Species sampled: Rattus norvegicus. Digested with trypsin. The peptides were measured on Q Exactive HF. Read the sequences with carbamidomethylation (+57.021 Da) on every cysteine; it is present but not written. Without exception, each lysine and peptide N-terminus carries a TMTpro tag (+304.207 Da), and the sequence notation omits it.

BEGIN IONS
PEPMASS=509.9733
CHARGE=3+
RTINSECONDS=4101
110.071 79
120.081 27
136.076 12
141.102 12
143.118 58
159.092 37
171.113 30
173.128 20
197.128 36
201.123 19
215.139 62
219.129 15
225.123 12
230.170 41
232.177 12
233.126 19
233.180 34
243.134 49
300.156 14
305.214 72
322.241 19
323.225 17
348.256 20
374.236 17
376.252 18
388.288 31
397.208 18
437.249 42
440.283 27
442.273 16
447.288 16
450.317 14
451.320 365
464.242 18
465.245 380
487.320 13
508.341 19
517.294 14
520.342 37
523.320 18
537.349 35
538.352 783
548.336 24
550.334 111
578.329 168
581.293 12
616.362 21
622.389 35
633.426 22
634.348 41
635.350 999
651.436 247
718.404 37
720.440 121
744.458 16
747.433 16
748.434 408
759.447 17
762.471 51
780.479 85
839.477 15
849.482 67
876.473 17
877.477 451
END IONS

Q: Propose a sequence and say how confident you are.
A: CIGLELSK - 0.99

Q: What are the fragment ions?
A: y1 451.320 | y2 538.352 | y3 651.436 | y4 780.479 | y5^2+ 447.288 | b1 465.245 | b2 578.329 | b3 635.350 | b4 748.434 | b5 877.477 | y2-H2O 520.342 | y3-H2O 633.426 | y4-H2O 762.471 | a1 437.249 | a2 550.334 | a4 720.440 | a5 849.482 | int IG-CO 143.118 | int IG 171.113 | int LS-CO 173.128 | int LS 201.123 | int LE-CO 215.139 | int LE-H2O 225.123 | int LE 243.134 | int GLE 300.156 | cleaved tag 305.214

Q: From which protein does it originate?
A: Oxysterol-binding protein (Osbpl2, A6KMB6), residues 82 to 89.